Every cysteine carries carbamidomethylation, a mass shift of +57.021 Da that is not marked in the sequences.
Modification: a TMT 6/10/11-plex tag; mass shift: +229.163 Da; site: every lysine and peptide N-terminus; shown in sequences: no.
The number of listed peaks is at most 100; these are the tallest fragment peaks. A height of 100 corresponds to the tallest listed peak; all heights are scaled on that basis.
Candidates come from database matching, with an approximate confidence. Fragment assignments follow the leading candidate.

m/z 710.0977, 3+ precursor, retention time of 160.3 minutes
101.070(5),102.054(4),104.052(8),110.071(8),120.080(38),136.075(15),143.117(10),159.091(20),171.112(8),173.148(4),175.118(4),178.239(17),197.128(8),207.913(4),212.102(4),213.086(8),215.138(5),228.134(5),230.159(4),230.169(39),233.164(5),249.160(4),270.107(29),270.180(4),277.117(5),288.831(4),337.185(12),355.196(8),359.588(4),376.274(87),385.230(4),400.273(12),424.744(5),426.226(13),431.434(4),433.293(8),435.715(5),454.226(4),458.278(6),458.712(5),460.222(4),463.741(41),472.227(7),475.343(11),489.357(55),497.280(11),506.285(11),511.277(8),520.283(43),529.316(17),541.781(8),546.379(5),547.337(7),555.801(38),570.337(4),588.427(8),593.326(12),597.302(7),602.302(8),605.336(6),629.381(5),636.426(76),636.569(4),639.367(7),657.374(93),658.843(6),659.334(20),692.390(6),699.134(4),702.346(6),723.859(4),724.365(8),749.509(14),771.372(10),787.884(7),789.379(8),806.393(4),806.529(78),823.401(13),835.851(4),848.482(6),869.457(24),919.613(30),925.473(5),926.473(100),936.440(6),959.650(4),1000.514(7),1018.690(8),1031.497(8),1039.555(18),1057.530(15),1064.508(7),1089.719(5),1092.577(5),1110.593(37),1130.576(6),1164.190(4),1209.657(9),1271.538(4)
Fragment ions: 376.274 (y1); 489.357 (y2); 636.426 (y3); 749.509 (y4); 806.529 (y5); 919.613 (y6); 1018.690 (y7); 1089.719 (y8); 400.273 (b2); 529.316 (b3); 657.374 (b4); 869.457 (b6); 926.473 (b7); 1039.555 (b8); 1110.593 (b9); 1209.657 (b10); 639.367 (b4-H2O); 1092.577 (b9-H2O); 629.381 (a4); 143.117 (int(GL-CO)); 171.112 (int(GL)); 213.086 (int(PD)); 270.107 (int(PDG)); 270.180 (int(VLG)); 454.226 (int(VQ[Deamidated]QP)); 101.070 (Imm-Q); 120.080 (Imm-F); 230.169 (cleaved tag)
Peptide: AVQ[Deamidated]QPDGLAVLGIFLK
Chance of being right: 98%
Chemical formula: C94[13C]8H168N20[15N]2O26
Precursor mass error: +0.2 ppm
Intensity explained: 57%
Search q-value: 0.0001
Protein match: Carbonic anhydrase (CA2, A0ABI7XXQ5)
Residues: 136-151
Protein's organism: Felis catus
Observed mass: 2127.271 Da
Order not shown by the fragments: A1-V2, P5-D6

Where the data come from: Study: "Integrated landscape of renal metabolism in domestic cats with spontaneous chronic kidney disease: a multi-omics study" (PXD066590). The sample originates from Felis catus. The sample: material: kidney cortex. The proteins underwent trypsin digestion. Run on Orbitrap Fusion Lumos.